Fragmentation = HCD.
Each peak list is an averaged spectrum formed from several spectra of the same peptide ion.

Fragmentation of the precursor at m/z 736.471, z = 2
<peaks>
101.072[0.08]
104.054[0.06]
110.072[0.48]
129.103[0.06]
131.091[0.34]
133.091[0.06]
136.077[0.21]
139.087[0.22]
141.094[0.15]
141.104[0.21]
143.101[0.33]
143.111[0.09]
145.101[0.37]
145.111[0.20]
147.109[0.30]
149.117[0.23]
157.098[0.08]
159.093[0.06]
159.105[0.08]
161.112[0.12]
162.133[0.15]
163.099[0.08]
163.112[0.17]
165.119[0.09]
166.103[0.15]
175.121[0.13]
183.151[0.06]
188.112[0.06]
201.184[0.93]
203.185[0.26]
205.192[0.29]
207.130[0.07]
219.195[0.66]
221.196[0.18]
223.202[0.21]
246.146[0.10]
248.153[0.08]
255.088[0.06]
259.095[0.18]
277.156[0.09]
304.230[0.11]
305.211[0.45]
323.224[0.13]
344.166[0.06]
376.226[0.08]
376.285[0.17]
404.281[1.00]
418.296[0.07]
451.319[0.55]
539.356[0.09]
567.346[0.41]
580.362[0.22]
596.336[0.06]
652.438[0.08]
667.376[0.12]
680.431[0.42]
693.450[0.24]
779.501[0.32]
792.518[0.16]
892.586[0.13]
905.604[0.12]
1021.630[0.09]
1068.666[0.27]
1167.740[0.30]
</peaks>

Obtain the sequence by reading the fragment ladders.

Neutral mass 1470.927 Da (precursor m/z 736.471, 2+).

From a start of water plus a proton (19.018), the y ions read from the C-terminal end:
y1 451.319: +432.301 = K(+304.21)
y2 580.362: +129.043 = E
y3 693.450: +113.088 = L/I
y4 792.518: +99.068 = V
y5 905.604: +113.086 = L/I
y6 1068.666: +163.062 = Y
Final y -> MH+: 403.27 = V with the terminal +304.21

b ladder as read from the N-terminus, with a proton (1.007) as the base:
b1 404.281: +403.274 = V with the terminal +304.21
b2 567.346: +163.065 = Y
b3 680.431: +113.085 = L/I
b4 779.501: +99.070 = V
b5 892.586: +113.085 = L/I
b6 1021.630: +129.044 = E
End of the b ladder to MH+ - H2O: 432.29 = K(+304.21)

(itraq8)-VYLVIEK(itraq8), calculated mass 1470.927 Da, is the peptide that was matched. Telling L from I takes more than these masses.

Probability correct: 0.99
Explained peaks: 451.319 is y1 +K(itraq8), 580.362 is y2 +E, 693.450 is y3 +I, 792.518 is y4 +V, 905.604 is y5 +L, 1068.666 is y6 +Y, 404.281 is b1 +(itraq8)-V, 567.346 is b2 +Y, 680.431 is b3 +L, 779.501 is b4 +V, 892.586 is b5 +I, 1021.630 is b6 +E, 376.285 is a1, 539.356 is a2, 652.438 is a3, 376.226 is internal YLV, 136.077 is immonium Y, 305.211 is cleaved tag